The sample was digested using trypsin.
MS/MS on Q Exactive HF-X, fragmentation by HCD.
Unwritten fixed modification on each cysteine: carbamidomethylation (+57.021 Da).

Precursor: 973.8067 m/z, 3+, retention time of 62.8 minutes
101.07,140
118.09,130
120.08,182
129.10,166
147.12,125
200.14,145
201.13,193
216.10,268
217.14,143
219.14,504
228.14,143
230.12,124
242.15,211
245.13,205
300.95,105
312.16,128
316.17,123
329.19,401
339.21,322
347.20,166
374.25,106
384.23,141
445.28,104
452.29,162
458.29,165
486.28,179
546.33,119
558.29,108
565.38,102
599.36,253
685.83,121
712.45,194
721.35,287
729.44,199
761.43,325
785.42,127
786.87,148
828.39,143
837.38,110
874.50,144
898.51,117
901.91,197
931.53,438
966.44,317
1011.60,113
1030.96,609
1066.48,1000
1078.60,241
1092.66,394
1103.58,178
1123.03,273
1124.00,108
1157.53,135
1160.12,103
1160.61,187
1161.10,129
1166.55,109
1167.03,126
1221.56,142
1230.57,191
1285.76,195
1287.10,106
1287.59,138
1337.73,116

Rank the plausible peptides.
DLGATIHRFDDEAMTEEEAISQLQTV (0.99)

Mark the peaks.
118.09: y1
219.14: y2
347.20: y3
685.83: b12(2+)
721.35: b13(2+)
786.87: b14(2+)
837.38: b15(2+)
901.91: b16(2+)
966.44: b17(2+)
1030.96: b18(2+)
1066.48: b19(2+)
1123.03: b20(2+)
1166.55: b21(2+)
1230.57: b22(2+)
1287.10: b23(2+)
329.19: y3-18
828.39: b15-18(2+)
1157.53: b21-18(2+)
1221.56: b22-18(2+)
201.13: a2
216.10: internal SQ
230.12: internal QT
242.15: internal QL
101.07: Imm-Q
120.08: Imm-F

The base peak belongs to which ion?
m/z 1066.48 represents b19(2+), namely the first 19 residues (DLGATIHRFDDEAMTEEEA), charge 2+.